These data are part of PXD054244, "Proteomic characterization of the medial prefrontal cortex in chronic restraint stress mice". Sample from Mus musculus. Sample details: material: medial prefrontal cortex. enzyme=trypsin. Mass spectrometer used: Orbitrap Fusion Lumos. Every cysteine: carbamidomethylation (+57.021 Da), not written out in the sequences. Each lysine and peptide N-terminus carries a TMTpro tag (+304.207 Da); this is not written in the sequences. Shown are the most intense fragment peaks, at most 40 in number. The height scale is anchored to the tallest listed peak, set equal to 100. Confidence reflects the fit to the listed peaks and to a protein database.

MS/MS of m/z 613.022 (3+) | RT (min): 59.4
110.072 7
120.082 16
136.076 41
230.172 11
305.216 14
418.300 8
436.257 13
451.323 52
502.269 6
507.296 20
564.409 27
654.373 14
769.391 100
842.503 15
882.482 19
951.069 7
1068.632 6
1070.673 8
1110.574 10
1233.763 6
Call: MAFDLIDYLK [very high]
Calculated mass: 1836.0352 Da; Share of listed intensity explained: 85%; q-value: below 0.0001; Taxon: Mus musculus; Order not fixed by the main ion series: none
Fragment assignments: {"120.082": "immonium F", "136.076": "immonium Y", "305.216": "cleaved tag", "436.257": "b1", "451.323": "y1", "507.296": "b2", "564.409": "y2", "654.373": "b3", "769.391": "b4", "842.503": "y4", "882.482": "b5", "1110.574": "b7"}